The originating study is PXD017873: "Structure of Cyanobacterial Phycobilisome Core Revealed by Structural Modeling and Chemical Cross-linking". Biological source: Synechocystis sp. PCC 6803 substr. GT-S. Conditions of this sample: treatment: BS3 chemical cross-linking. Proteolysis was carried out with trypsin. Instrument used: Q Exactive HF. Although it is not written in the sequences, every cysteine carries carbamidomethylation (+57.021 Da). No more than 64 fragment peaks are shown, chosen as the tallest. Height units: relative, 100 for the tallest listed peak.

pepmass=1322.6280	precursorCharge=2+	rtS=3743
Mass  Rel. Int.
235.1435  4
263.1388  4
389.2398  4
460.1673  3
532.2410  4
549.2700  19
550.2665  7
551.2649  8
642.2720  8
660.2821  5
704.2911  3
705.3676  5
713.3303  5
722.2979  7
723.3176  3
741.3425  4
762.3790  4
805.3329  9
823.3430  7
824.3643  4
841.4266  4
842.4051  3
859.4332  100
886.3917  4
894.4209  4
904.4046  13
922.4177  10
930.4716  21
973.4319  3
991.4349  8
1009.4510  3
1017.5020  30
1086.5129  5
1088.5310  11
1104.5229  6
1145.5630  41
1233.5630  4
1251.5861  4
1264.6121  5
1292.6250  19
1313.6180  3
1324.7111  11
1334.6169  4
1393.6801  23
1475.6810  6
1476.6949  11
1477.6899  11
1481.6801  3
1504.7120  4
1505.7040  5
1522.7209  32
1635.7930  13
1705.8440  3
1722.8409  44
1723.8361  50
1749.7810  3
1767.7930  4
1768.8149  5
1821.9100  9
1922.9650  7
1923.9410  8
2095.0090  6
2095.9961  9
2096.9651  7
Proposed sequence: YVGTEGDTVSIETFGASAPGGVCLEK 0.99
Modifications: only the fixed ones | Mass error: +1.5 ppm | Cleavages seen: 18 of 25 | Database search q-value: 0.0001 | Protein: Transketolase (tktA, P73282) | Residues: 628-653 | Organism: Synechocystis sp. | Precursor neutral mass: 2643.241 Da
Assignments: 859.4332 (y8), 1723.8361 (y17+i), 1722.8409 (y17), 1145.5630 (y12), 1522.7209 (y15), 1017.5020 (y10), 1393.6801 (y14), 930.4716 (y9), 549.2700 (y4), 1292.6250 (y13), 904.4046 (b9-H2O), 1635.7930 (y16), 1088.5310 (y11), 922.4177 (b9), 1821.9100 (y18), 805.3329 (b8-H2O), 2095.9961 (b22), 991.4349 (b10-H2O), 1922.9650 (y19), 722.2979 (b7), 823.3430 (b8), 2095.0090 (y21), 1104.5229 (b11-H2O), 705.3676 (y6), 1505.7040 (y15-NH3), 235.1435 (a2), 1233.5630 (b12-H2O), 263.1388 (b2), 762.3790 (y7), 532.2410 (b5-H2O), 1251.5861 (b12), 389.2398 (y3), 1767.7930 (b18-H2O), 1334.6169 (b13-H2O), 841.4266 (y8-H2O), 894.4209 (a9), 1504.7120 (y15-H2O), 1313.6180 (p-H2O^2), 1009.4510 (b10), 1481.6801 (b14-H2O), 842.4051 (y8-NH3), 704.2911 (b7-H2O)